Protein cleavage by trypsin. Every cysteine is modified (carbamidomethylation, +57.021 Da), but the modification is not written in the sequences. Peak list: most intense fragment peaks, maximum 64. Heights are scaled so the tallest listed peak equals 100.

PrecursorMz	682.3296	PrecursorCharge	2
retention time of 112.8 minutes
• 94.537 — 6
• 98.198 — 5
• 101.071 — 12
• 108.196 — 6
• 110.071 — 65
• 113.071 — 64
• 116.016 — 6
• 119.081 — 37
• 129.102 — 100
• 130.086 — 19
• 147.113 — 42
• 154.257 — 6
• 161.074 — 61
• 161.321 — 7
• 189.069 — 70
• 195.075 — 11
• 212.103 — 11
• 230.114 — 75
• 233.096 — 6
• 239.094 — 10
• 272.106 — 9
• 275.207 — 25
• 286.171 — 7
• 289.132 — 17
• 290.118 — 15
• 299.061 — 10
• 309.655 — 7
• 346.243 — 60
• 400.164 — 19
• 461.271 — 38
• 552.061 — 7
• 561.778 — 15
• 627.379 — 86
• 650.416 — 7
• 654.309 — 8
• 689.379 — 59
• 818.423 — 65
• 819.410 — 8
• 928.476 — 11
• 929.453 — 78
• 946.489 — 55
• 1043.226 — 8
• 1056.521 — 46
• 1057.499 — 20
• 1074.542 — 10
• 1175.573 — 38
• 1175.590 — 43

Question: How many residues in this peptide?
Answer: It contains 12 residues.

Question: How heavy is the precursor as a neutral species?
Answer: M = (m/z − 1.00728) × 2 = 1362.645 Da.

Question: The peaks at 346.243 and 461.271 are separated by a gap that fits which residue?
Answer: Gap: 115.028 | Match: aspartate (D) | Residue mass: 115.027

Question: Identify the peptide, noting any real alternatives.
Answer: GMTQQELDDAKK
Est. probability: 0.99

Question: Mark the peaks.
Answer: 101.071 = imm. Q; 129.102 = y1-H2O; 130.086 = y1-NH3; 147.113 = y1; 161.074 = a2; 189.069 = b2; 212.103 = internal-TQ-H2O; 230.114 = internal-TQ; 233.096 = internal-MT; 272.106 = b3-H2O; 275.207 = y2; 290.118 = b3; 346.243 = y3; 400.164 = b4-H2O; 461.271 = y4; 689.379 = y6; 818.423 = y7; 928.476 = y8-H2O; 929.453 = y8-NH3; 946.489 = y8; 1056.521 = y9-H2O; 1074.542 = y9; 1175.590 = y10

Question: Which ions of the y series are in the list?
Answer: y1, y2, y3, y4, y6, y7, y8, y9 and y10.